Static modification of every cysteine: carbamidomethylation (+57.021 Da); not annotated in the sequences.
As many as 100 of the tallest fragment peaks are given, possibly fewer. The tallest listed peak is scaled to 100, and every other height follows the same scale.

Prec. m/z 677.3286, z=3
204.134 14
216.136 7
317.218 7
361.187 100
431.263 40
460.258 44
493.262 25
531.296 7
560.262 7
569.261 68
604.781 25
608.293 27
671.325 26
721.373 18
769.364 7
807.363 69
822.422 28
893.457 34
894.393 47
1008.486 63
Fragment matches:
- y2, 204.134
- int(SK), 216.136
- y7^2+, 361.187
- y5, 493.262
- b10-H2O^2+, 560.262
- b10^2+, 569.261
- b11^2+, 604.781
- y6, 608.293
- prec-H2O^3+, 671.325
- y7, 721.373
- b14^2+, 769.364
- b7, 807.363
- y8, 822.422
- y9, 893.457
- b8, 894.393
- y10, 1008.486
ID: FRTESGESKDATIDTSTGK [99%]
Elemental formula: C83H136N24O35 | Theoretical neutral mass: 2028.9600 Da | Share of listed intensity explained: 85% | Bond coverage: 9 of 18 | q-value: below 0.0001 | Taxon: Pseudomonas putida | Precursor neutral mass: 2028.964 Da

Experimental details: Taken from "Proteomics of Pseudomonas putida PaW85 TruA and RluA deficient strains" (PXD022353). The sample was prepared from Pseudomonas putida KT2440. Sample details: strain: PaW85 (KT2440 isogenic); material: whole cells; genotype: wild type; medium: M9 glucose + casamino acids; time: mid-log phase. Protease: trypsin. The instrument in this experiment was LTQ Orbitrap XL.